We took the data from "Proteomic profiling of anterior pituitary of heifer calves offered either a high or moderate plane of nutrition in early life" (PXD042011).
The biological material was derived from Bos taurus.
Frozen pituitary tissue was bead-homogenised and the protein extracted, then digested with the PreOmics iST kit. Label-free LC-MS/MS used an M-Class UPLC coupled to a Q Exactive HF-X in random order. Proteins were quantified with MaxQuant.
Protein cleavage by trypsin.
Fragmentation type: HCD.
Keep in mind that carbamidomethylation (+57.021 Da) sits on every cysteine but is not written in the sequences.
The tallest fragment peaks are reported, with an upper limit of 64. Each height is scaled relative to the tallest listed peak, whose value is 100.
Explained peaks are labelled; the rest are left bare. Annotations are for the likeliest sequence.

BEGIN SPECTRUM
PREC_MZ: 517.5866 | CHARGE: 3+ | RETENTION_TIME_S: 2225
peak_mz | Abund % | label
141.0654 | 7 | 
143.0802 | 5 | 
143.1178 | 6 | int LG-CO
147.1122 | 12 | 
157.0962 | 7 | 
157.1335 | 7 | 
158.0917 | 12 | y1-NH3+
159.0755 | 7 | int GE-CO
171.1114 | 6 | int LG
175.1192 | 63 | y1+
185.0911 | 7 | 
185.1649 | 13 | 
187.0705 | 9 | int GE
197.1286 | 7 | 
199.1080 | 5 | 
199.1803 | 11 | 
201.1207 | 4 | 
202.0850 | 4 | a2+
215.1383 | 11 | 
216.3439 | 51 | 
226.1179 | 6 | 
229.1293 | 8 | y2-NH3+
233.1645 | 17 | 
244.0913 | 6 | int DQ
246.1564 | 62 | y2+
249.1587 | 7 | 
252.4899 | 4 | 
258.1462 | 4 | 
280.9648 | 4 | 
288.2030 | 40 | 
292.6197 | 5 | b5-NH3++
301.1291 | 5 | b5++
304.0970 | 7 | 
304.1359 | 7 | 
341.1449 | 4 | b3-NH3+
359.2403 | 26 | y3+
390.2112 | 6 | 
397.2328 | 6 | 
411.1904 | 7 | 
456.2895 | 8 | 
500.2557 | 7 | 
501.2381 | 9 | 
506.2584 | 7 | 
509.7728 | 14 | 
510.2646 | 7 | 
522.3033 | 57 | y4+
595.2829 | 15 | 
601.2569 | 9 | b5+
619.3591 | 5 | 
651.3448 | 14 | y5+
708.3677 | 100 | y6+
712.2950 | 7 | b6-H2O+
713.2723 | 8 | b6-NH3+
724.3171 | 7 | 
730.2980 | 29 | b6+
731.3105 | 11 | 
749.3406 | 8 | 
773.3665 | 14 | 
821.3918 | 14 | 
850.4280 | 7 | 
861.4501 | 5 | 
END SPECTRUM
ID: NDKDQELGEYLAR (confidence 99%)
Elemental formula: C65H103N19O25
Calculated monoisotopic mass: 1549.7372 Da
Explained intensity: 53%
Source protein: Secretogranin-2 (SCG2, P20616)
Observed mass: 1549.738 Da